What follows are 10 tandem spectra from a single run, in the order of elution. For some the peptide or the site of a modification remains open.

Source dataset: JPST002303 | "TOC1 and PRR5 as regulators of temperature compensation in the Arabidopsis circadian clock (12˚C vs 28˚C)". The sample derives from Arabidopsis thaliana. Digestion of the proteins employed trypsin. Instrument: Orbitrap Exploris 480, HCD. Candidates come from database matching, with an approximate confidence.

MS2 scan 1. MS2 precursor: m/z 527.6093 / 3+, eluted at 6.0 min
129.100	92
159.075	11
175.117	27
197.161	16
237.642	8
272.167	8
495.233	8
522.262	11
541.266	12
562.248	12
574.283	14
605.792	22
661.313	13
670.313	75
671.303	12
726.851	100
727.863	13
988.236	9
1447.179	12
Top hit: KIEEVHRDAAQER, probability 90%
Mods: none | Backbone bonds with an ion: 6 of 12
Assignments:
| m/z | ion |
|---|---|
| 175.117 | y1 |
| 541.266 | y9^2 |
| 574.283 | y5 |
| 605.792 | y10^2 |
| 661.313 | y11-H2O^2 |
| 670.313 | y11^2 |
| 671.303 | y6-H2O |
| 726.851 | y12^2 |

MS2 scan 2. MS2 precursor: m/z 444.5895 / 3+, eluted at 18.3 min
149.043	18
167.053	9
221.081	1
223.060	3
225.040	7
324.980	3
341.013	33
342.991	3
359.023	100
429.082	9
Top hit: RGPQEPPKLGPR, probability 60%
Assignments: none

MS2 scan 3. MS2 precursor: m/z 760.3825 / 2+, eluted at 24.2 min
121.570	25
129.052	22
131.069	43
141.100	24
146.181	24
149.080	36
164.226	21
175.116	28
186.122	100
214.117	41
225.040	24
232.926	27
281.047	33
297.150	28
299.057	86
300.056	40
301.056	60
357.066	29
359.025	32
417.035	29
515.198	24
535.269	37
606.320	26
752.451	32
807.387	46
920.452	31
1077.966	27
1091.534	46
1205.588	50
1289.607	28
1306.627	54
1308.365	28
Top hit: NVTNGNLNSASSVSR, probability 90%
Mods: none | Backbone bonds with an ion: 7 of 14
Assignments:
| m/z | ion |
|---|---|
| 175.116 | y1 |
| 186.122 | a2 |
| 214.117 | b2 |
| 297.150 | b3-H2O |
| 535.269 | y5 |
| 606.320 | y6 |
| 807.387 | y8 |
| 1091.534 | y11 |
| 1205.588 | y12 |
| 1289.607 | y13-NH3 |
| 1306.627 | y13 |

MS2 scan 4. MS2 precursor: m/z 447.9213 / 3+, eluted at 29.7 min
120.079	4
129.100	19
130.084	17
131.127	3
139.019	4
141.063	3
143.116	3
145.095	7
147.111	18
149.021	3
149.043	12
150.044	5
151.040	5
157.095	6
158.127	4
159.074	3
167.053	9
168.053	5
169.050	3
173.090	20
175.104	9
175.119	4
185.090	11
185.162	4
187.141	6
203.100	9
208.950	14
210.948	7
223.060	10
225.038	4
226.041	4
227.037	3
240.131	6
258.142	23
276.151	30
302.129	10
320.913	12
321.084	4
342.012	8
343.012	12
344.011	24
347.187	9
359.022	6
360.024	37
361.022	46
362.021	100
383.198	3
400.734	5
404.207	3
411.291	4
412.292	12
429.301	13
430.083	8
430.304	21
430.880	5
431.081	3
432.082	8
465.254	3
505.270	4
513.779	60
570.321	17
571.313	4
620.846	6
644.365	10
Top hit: TTLPERPLSATR, probability 99%
Mods: none | Backbone bonds with an ion: 7 of 11
Assignments:
| m/z | ion |
|---|---|
| 175.104 | a2 |
| 175.119 | y1 |
| 185.090 | b2-H2O |
| 203.100 | b2 |
| 400.734 | y7^2 |
| 465.254 | y8^2 |
| 505.270 | y9-NH3^2 |
| 513.779 | y9^2 |
| 570.321 | y10^2 |
| 620.846 | y11^2 |
| 644.365 | y6 |

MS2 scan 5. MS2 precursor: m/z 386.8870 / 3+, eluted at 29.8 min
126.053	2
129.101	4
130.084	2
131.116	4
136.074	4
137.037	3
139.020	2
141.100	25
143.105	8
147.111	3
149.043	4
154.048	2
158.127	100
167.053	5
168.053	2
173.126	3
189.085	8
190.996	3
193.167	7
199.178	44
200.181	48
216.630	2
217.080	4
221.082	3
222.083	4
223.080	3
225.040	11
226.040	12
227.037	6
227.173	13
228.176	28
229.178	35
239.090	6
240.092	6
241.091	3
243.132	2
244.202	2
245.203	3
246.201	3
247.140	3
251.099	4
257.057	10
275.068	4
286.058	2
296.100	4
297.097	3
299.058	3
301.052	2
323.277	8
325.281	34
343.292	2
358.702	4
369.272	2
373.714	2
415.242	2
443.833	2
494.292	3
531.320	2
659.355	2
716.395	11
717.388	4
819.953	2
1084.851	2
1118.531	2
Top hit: SEILGGAIDRK, probability 90%
Mods: none | Backbone bonds with an ion: 5 of 10
Assignments:
| m/z | ion |
|---|---|
| 129.101 | y1-H2O |
| 130.084 | y1-NH3 |
| 147.111 | y1 |
| 189.085 | a2 |
| 217.080 | b2 |
| 358.702 | y7^2 |
| 415.242 | y8^2 |
| 531.320 | y4 |
| 716.395 | y7 |

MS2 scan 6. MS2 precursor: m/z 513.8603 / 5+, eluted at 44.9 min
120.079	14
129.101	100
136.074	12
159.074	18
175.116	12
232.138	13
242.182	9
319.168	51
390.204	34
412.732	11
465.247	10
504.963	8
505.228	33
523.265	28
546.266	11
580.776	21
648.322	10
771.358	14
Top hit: IKTDKPFGINGSM[+15.9949]DLRDGVDASGR, probability 90%
Mods: oxidation on M13 | Backbone bonds with an ion: 8 of 23
Assignments:
| m/z | ion |
|---|---|
| 120.079 | immonium F |
| 159.074 | int(AS) |
| 175.116 | y1 |
| 232.138 | y2 |
| 242.182 | b2 |
| 319.168 | y3 |
| 390.204 | y4 |
| 505.228 | y5 |
| 523.265 | y10^2 |
| 580.776 | y11^2 |

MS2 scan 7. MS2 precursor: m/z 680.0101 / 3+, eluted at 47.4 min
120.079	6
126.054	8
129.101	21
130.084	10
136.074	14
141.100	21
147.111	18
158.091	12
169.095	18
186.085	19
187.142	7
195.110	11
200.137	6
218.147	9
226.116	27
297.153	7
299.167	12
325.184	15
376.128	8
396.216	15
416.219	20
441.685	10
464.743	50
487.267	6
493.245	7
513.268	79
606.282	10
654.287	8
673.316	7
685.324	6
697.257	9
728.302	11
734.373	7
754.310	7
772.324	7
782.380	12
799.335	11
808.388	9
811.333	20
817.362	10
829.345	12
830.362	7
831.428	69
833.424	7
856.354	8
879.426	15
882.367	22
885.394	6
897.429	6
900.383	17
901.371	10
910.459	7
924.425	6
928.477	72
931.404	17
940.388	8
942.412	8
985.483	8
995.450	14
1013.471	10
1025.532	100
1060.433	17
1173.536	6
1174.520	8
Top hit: GDLSIWQKPINHVEC[+57.0215]NK, probability 80%
Assignments:
| m/z | ion |
|---|---|
| 129.101 | y1-H2O |
| 130.084 | y1-NH3 |
| 147.111 | y1 |
| 325.184 | int(PIN) |
| 464.743 | b8^2 |
| 513.268 | b9^2 |
| 782.380 | b7-H2O |
| 833.424 | y13^2 |
| 882.367 | y7-H2O |
| 900.383 | y7 |
| 910.459 | b8-H2O |
| 928.477 | b8 |
| 995.450 | y8-H2O |
| 1013.471 | y8 |
| 1025.532 | b9 |

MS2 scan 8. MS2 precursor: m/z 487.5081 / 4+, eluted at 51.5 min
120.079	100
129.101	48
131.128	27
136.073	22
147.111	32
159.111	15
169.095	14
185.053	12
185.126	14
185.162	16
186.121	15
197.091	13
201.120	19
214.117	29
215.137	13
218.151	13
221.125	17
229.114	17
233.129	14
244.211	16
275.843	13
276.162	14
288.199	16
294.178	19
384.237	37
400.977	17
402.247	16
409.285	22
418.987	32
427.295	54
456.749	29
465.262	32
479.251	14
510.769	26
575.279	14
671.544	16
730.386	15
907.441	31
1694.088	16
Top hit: VNGVAPFGVATPLVC[+57.0215]NGFK, probability 60%
Assignments:
| m/z | ion |
|---|---|
| 120.079 | immonium F |
| 129.101 | y1-H2O |
| 147.111 | y1 |
| 186.121 | a2 |
| 197.091 | b2-NH3 |
| 214.117 | b2 |
| 233.129 | y4^2 |
| 294.178 | y2 |

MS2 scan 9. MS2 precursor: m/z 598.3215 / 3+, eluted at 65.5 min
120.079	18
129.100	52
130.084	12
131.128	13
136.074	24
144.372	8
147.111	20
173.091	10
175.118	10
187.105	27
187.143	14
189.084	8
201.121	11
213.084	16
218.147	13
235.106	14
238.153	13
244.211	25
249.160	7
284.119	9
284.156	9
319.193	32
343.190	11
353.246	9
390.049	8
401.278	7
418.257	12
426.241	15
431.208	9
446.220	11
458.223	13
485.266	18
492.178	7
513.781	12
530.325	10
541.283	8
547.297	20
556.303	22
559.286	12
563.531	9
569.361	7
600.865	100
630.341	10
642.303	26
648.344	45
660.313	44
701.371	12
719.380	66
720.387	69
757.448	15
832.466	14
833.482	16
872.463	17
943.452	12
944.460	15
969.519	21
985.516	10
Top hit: DVKDTTISTLATEVTAK, probability 99%
Mods: none | Backbone bonds with an ion: 11 of 16
Assignments:
| m/z | ion |
|---|---|
| 129.100 | y1-H2O |
| 130.084 | y1-NH3 |
| 147.111 | y1 |
| 187.105 | a2 |
| 201.121 | y2-NH3 |
| 218.147 | y2 |
| 319.193 | y3 |
| 343.190 | b3 |
| 418.257 | y4 |
| 431.208 | int(DTTI) |
| 446.220 | int(KDTT) |
| 458.223 | b4 |
| 547.297 | y5 |
| 630.341 | y6-H2O |
| 642.303 | b6-H2O |
| 648.344 | y6 |
| 660.313 | b6 |
| 701.371 | y7-H2O |
| 719.380 | y7 |
| 832.466 | y8 |
| 943.452 | b9-H2O |
| 944.460 | b9-NH3 |

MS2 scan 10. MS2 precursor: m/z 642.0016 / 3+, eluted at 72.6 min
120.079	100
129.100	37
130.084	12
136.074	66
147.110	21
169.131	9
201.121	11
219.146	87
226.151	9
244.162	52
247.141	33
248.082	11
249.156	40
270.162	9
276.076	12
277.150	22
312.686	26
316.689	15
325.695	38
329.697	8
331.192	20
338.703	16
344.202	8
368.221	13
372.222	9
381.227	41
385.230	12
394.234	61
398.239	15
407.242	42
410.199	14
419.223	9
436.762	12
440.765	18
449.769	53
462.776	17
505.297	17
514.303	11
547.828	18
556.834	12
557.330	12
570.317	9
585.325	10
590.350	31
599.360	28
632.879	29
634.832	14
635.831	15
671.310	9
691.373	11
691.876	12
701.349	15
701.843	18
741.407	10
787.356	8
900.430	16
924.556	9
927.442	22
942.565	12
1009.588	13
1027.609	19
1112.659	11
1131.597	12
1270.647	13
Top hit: FVYLMGADDVNVDKIPK, probability 90%
Mods: none | Backbone bonds with an ion: 7 of 16
Assignments:
| m/z | ion |
|---|---|
| 120.079 | immonium F |
| 129.100 | y1-H2O |
| 130.084 | y1-NH3 |
| 136.074 | immonium Y |
| 147.110 | y1 |
| 219.146 | a2 |
| 226.151 | y2-H2O |
| 244.162 | y2 |
| 247.141 | b2 |
| 398.239 | y7-H2O^2 |
| 407.242 | y7^2 |
| 410.199 | b3 |
| 635.831 | y12^2 |
| 701.349 | y13^2 |
| 1270.647 | y12 |